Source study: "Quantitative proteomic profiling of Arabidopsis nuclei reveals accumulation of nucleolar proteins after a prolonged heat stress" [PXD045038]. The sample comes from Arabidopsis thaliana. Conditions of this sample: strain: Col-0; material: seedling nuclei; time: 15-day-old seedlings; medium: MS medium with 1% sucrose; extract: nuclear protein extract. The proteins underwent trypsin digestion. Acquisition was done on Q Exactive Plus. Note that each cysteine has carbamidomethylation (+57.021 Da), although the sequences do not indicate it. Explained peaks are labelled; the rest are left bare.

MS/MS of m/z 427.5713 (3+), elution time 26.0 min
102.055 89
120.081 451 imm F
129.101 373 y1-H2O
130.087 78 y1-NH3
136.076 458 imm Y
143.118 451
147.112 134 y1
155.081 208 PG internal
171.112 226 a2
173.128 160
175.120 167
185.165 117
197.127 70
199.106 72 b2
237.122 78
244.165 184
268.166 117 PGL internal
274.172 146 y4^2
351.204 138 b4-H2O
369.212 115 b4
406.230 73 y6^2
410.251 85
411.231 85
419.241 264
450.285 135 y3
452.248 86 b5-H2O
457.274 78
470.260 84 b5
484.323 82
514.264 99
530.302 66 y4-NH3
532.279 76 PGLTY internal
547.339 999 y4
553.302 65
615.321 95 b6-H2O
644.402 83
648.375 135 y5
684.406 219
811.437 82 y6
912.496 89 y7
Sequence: TPGLTYTPFRK [99%]
Mass error: -0.3 ppm
Matched intensity: 65%
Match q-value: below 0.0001